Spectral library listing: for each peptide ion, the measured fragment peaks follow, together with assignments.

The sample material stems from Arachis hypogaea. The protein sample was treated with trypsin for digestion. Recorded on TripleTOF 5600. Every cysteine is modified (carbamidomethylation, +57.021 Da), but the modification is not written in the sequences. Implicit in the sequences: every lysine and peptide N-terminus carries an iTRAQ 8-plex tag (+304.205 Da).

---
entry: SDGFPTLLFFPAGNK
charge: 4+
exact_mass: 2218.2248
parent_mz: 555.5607
Mz: [103.0538, 136.0746, 141.0902, 141.1020, 143.1004, 145.1012, 147.1080, 149.1141, 153.1066, 169.0979, 181.0974, 185.0912, 191.1152, 199.1091, 201.1825, 203.1842, 205.1902, 213.0875, 219.1945, 221.1991, 223.2003, 226.1181, 233.1285, 233.1635, 261.1653, 282.1075, 294.1810, 295.1441, 300.1211, 304.2274, 305.2089, 312.1953, 328.1679, 374.2256, 374.2387, 387.1674, 392.2466, 395.7386, 397.2845, 409.2687, 411.1474, 418.2924, 420.2397, 425.2827, 429.1539, 437.2127, 451.2997, 451.3177, 452.2722, 488.7733, 489.2618, 502.7676, 507.2636, 507.2877, 514.2466, 521.3019, 533.3064, 533.3235, 536.2997, 539.3021, 544.3377, 546.2813, 548.3303, 548.3531, 548.3691, 548.3954, 564.2958, 564.4033, 565.3608, 605.3671, 610.3356, 622.3656, 622.3865, 648.3494, 683.3426, 683.3638, 683.3802, 693.4212, 696.4105, 705.3625, 705.3903, 711.3399, 711.3682, 711.4034, 790.4474, 790.4808, 809.4841, 891.4318, 891.4619, 909.4189, 909.4706, 948.4266, 948.4545, 948.4932, 1022.5547, 1061.5565, 1117.6039, 1132.5436, 1132.5942, 1135.6404]
RelativeIntensity: [1385, 2311, 1012, 3355, 2098, 2100, 1935, 1051, 2733, 1343, 2272, 1632, 1010, 1593, 4915, 2195, 1808, 3236, 4458, 1152, 1467, 1172, 882, 1007, 1550, 2321, 2435, 1084, 1976, 799, 3415, 2183, 751, 1325, 674, 1129, 1049, 880, 710, 670, 1856, 4579, 671, 1184, 1299, 668, 3557, 9177, 949, 1302, 1646, 837, 4262, 1360, 842, 917, 1343, 3236, 1088, 1043, 1129, 962, 639, 3783, 10000, 828, 8291, 711, 1892, 766, 1133, 1092, 2361, 2854, 2125, 2565, 1764, 1719, 919, 1673, 1215, 3727, 4600, 643, 1133, 2180, 657, 1890, 1807, 752, 841, 2327, 5198, 1306, 1420, 1001, 1193, 839, 2434, 1053]
ann: [null, null, null, null, null, null, null, null, null, null, null, null, null, null, null, null, null, null, null, null, null, "internal-PAG", null, null, null, null, "internal-PTL-H2O", null, null, null, null, "internal-PTL", null, null, null, null, "b(1)", "y(5)^2", null, null, null, null, null, null, null, null, null, "y(1)", null, null, "b(2)-H2O", null, "b(2)", null, null, null, null, null, "a(3)", null, null, "b(3)-H2O", "y(2)-NH3", null, null, null, "b(3)", null, "y(2)", "y(3)-NH3", null, null, "y(3)", null, null, null, null, "y(4)", null, null, null, null, "b(4)", null, null, "y(5)", null, null, "b(6)-H2O", null, "b(6)", null, null, null, "b(7)", null, "b(8)-H2O", null, null, "b(8)"]
Confidence in the match: 0.99

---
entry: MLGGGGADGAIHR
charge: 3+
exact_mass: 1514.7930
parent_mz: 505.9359
Mz: [101.0682, 110.0702, 127.0481, 129.0656, 136.0729, 138.0357, 139.0853, 140.0497, 141.0650, 141.0918, 141.1033, 143.0983, 143.1097, 145.0997, 145.1102, 147.1075, 149.1169, 153.1074, 155.0916, 157.1017, 158.0902, 159.0996, 160.0868, 161.1094, 163.1068, 171.1107, 172.0685, 175.1178, 201.1827, 203.1804, 205.1861, 219.1919, 221.1933, 235.1248, 244.0901, 251.1518, 252.1424, 277.1658, 294.1683, 295.1519, 303.1747, 304.2235, 305.2025, 305.2170, 312.1783, 323.2193, 327.1398, 334.6763, 351.2186, 362.2364, 374.2317, 388.2653, 408.2453, 408.2619, 415.1551, 418.2975, 425.2495, 425.2693, 435.2465, 436.2502, 437.2369, 451.3152, 474.3067, 475.3066, 475.3196, 493.2981, 496.2989, 496.3165, 508.3273, 521.3283, 549.3260, 549.3412, 549.3604, 553.2950, 553.3249, 606.3523, 606.3590, 633.3156, 650.3282, 651.3549, 663.3740, 663.3785, 664.3534, 668.3382, 668.3711, 678.3470, 720.4016, 739.3945, 740.3866, 749.4269, 777.4140, 777.4415, 778.4008, 796.4235, 910.4633, 949.4764, 963.4889, 967.4436, 967.4780, 967.5212]
RelativeIntensity: [478, 5146, 578, 718, 843, 952, 593, 484, 844, 1210, 547, 586, 562, 1030, 671, 1639, 468, 2271, 639, 451, 1038, 921, 687, 547, 617, 421, 663, 4028, 2654, 578, 476, 1897, 435, 468, 586, 578, 1000, 539, 445, 2100, 312, 695, 1678, 1545, 2593, 1538, 375, 344, 312, 406, 336, 304, 1483, 1437, 375, 304, 1179, 1772, 695, 10000, 508, 953, 344, 420, 334, 406, 804, 344, 312, 531, 1288, 781, 382, 687, 7188, 952, 1077, 421, 304, 676, 1108, 539, 336, 3350, 1616, 319, 850, 484, 500, 345, 1350, 1257, 671, 656, 734, 351, 375, 367, 1451, 304]
ann: [null, "imm. H", null, "internal-GA", null, null, null, null, null, null, null, null, null, null, null, null, null, null, null, null, "y(1)-NH3", null, null, null, null, null, null, "y(1)", null, null, null, null, null, null, null, "internal-IH", null, "y(5)^2", "y(2)-H2O", "y(2)-NH3", null, null, null, null, "y(2)", null, null, "y(6)^2", null, null, null, null, null, "a(1)", null, null, null, "y(3)", null, "b(1)", null, null, null, null, null, null, "y(4)", null, null, null, null, "b(2)", null, null, "y(5)", null, "b(3)", null, "y(6)-H2O", null, null, "b(4)", null, "y(6)", null, null, "b(5)", "y(7)", null, "a(6)", "b(6)", null, "y(8)-H2O", null, "y(10)", "y(11)-H2O", "b(8)", null, "y(11)", null]
Confidence in the match: 0.99

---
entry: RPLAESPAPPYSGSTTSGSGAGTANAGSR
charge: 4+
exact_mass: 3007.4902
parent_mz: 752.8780
Mz: [126.0546, 136.0742, 138.0548, 141.1026, 157.0992, 168.0672, 171.0783, 175.1224, 185.0945, 186.0840, 201.1781, 204.0853, 205.1887, 219.1922, 233.1350, 302.1538, 305.2072, 315.1301, 319.1750, 323.2190, 330.1866, 355.1626, 358.1671, 390.2085, 398.1638, 415.1898, 418.2828, 419.2919, 422.2689, 427.1927, 436.2849, 444.2915, 445.2097, 461.2962, 470.7882, 479.7843, 484.2112, 487.2397, 502.2305, 504.2317, 514.3085, 528.3181, 542.2256, 561.2429, 563.3292, 564.3077, 571.2451, 575.2872, 590.2513, 613.3243, 654.2749, 672.2990, 676.3528, 707.3970, 715.3369, 730.3605, 733.3261, 733.3640, 733.3993, 804.3986, 822.4384, 843.4578, 849.4472, 861.3828, 861.4291, 862.4132, 871.5269, 928.5569, 930.5523, 940.5398, 948.4413, 948.5010, 950.4474, 958.5473, 958.5818, 959.5729, 960.5514, 987.4821, 1005.4467, 1005.4976, 1025.5762, 1037.6058, 1074.4821, 1092.5056, 1098.6416, 1098.6533, 1098.6848, 1126.6034, 1126.6353, 1126.6575, 1126.6761, 1193.5345, 1194.6063, 1223.6925, 1320.7429, 1320.7513, 1455.8141, 1483.7960, 1503.8312, 1837.9785]
RelativeIntensity: [1576, 1163, 1033, 810, 917, 1033, 788, 1421, 905, 1292, 1245, 1964, 907, 778, 1469, 1200, 775, 659, 905, 1047, 1421, 1036, 1680, 1550, 651, 1202, 775, 682, 646, 1163, 1163, 1011, 1973, 648, 681, 2494, 941, 939, 775, 1714, 646, 1296, 651, 693, 788, 1047, 1434, 1493, 681, 646, 1423, 646, 2136, 681, 942, 646, 2151, 3411, 1550, 2094, 681, 715, 980, 905, 2751, 1292, 1814, 648, 1207, 2520, 1355, 681, 693, 1178, 2067, 907, 715, 1715, 1964, 2330, 907, 905, 939, 3826, 2908, 1821, 917, 1176, 10000, 3293, 7607, 905, 1043, 1986, 905, 939, 1296, 1361, 693, 850]
ann: [null, "imm. Y", null, null, null, null, null, "y(1)", null, null, null, null, null, null, null, null, null, null, "y(3)", null, null, null, null, "y(4)", null, null, null, null, null, null, null, null, "internal-PPYS", null, "b(6)-H2O^2", "b(6)^2", null, null, "internal-PPYSG", null, null, "b(7)^2", null, null, null, null, null, "y(6)", null, null, null, null, null, null, "y(8)-H2O", null, null, "y(8)", "b(11)-H2O^2", "y(9)", null, null, "b(14)-NH3^2", null, "y(10)", null, "b(5)", null, null, "b(6)-H2O", "y(11)", null, null, "b(6)", null, null, null, null, null, null, null, "b(7)-H2O", "y(13)-H2O", "y(13)", null, "a(8)", null, null, null, "b(8)", null, "y(14)", null, "b(9)", null, "b(10)", "a(11)", "b(11)", null, null]
Confidence in the match: 0.99